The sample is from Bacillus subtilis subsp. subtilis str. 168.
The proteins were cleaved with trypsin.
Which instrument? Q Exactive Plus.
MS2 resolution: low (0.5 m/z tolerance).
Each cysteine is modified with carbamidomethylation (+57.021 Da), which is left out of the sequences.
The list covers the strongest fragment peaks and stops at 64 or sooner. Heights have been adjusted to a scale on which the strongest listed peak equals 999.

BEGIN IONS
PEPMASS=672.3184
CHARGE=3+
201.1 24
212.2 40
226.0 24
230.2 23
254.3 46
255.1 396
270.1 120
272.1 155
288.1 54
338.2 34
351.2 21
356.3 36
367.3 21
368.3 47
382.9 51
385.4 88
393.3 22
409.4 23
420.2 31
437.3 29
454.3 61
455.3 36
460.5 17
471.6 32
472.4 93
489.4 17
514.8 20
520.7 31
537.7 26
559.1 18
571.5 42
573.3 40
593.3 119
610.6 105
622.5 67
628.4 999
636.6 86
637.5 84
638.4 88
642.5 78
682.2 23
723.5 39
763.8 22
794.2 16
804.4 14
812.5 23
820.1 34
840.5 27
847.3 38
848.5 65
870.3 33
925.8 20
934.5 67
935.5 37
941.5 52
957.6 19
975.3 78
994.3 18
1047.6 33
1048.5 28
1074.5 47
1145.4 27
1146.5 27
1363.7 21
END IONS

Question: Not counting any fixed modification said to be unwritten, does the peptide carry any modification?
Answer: Yes. Present: cyclisation to pyroglutamate on the N-terminus and oxidation on M11.

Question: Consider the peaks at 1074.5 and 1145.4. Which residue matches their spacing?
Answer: The gap amounts to 70.9; the matching residue is alanine (A) at residue mass 71.0.

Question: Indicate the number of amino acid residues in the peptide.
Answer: Residue count: 18.

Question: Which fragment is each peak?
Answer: 723.5 -> y7, 870.3 -> y8, 941.5 -> y9, 975.3 -> b8, 1074.5 -> b9, 537.7 -> b9^2, 1145.4 -> b10, 573.3 -> b10^2, 1363.7 -> b12, 682.2 -> b12^2, 763.8 -> b13^2, 472.4 -> y5-17, 593.3 -> y11-18^2

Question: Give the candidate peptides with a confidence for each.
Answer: {"(pyro)-QIKDNDDYVAM(ox)AYIGTAK": "99%"}

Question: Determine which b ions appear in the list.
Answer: b8, b9, b10, b12 and b13.

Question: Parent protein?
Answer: Methyl-accepting chemotaxis protein McpC (mcpC, P54576), residues 96 to 113.

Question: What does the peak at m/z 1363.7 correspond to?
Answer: What appears at m/z 1363.7 is b12, namely the first 12 residues (QIKDNDDYVAMA), charge 1+.